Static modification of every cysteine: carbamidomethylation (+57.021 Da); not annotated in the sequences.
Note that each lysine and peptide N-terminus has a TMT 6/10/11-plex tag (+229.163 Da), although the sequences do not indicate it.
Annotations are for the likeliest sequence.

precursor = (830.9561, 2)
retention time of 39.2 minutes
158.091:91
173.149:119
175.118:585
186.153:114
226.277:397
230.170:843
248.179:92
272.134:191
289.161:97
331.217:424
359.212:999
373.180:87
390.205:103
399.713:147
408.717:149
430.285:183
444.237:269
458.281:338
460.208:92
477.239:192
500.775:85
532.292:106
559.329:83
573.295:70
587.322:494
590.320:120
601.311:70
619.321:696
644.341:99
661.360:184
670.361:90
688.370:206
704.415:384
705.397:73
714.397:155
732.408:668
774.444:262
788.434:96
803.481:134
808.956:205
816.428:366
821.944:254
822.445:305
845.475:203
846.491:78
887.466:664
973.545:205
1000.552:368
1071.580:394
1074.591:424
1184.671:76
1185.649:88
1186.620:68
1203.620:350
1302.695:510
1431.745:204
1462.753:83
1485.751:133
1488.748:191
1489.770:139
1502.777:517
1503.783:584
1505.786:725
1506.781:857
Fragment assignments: {"175.12": "y1 +R", "289.16": "y2 +N", "390.21": "y3 +T", "477.24": "y4 +S", "590.32": "y5 +L", "661.36": "y6 +A", "774.44": "y7 +L", "845.48": "y8 +A", "973.55": "y9 +Q", "1074.59": "y10 +T", "1203.62": "y11 +E", "1302.70": "y12 +V", "359.21": "b1 +E", "458.28": "b2 +V", "587.32": "b3 +E", "688.37": "b4 +T", "816.43": "b5 +Q", "887.47": "b6 +A", "1000.55": "b7 +L", "1071.58": "b8 +A", "1184.67": "b9 +L", "158.09": "y1-NH3", "272.13": "y2-NH3", "373.18": "y3-NH3", "460.21": "y4-NH3", "573.30": "y5-NH3", "644.34": "y6-NH3", "670.36": "b4-H2O", "331.22": "a1", "430.29": "a2", "559.33": "a3", "788.43": "a5", "821.94": "p-H2O++", "822.45": "p-NH3++", "230.17": "intact tag"}
Sequence: EVETQALALSTNR 99%
Modified residues: only the fixed ones; Chemical formula: C67[13C]4H122N19[15N]O25; Precursor error: -1.1 ppm; Explained intensity: 57%; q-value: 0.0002; Organism: Homo sapiens; Stretches of unproven order: none

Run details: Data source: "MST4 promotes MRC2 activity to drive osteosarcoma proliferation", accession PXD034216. Species of origin: Homo sapiens. Sample details: strain: SaOS-2; material: osteosarcoma cells; tmt mix: MST4 overexpression and empty vector control, three replicates each. For digestion, trypsin was used. Note that the data were acquired on Orbitrap Fusion with HCD fragmentation.